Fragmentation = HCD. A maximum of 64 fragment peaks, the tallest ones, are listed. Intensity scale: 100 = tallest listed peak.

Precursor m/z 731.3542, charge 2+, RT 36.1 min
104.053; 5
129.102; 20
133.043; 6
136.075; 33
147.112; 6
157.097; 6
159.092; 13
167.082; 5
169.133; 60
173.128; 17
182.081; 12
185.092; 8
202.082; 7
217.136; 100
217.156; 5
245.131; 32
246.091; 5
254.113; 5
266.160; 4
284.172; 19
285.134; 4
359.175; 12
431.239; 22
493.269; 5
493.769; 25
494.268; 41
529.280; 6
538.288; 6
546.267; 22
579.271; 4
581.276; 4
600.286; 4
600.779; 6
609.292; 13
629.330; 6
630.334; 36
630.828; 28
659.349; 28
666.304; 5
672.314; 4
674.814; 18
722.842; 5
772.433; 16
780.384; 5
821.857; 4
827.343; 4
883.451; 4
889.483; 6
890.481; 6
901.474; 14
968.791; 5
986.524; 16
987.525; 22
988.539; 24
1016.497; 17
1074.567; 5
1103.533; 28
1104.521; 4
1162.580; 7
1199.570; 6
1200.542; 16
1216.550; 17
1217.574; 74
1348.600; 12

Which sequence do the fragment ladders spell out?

Taking the precursor at m/z 731.3542 with its charge of 2+, we get a neutral mass of 1460.694 Da.

y ions: C-terminus first, starting mass water plus a proton (19.018):
y1 147.112: +128.094 = K
y2 284.172: +137.060 = H
y3 431.239: +147.067 = F
y4 546.267: +115.028 = D
y5 659.349: +113.082 = L/I
y6 772.433: +113.084 = L/I
y7 901.474: +129.041 = E
y8 1016.497: +115.023 = D
y9 1103.533: +87.036 = S
y10 1217.574: +114.041 = N
y11 1348.600: +131.026 = M
From the end of the y ladder to the whole peptide (MH+): 113.10 = L/I

Reading the b ions from the N-terminus, with a proton (1.007) as the start:
b2 245.131: +244.124 = a gap that may be F + P, or L/I + M (this step gives no order)
b3 359.175: +114.044 = N

For the matched peptide, IMNSDEIIDFHK, the calculated mass is 1460.697 Da. These steps cannot tell L from I.

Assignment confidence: 0.99
Identified fragments:
y1	147.112
y2	284.172
y3	431.239
y4	546.267
y5	659.349
y6	772.433
y7	901.474
y8	1016.497
y9	1103.533
y10	1217.574
y10++	609.292
y11	1348.600
y11++	674.814
b2	245.131
b3	359.175
y1-H2O	129.102
y2-H2O	266.160
y10-H2O	1199.570
y10-NH3	1200.542
y10-H2O++	600.286
y10-NH3++	600.779
y11-NH3++	666.304
a2	217.136
precursor-NH3++	722.842
internal-NS	202.082
internal-MN	246.091
internal-FH	285.134
M immonium	104.053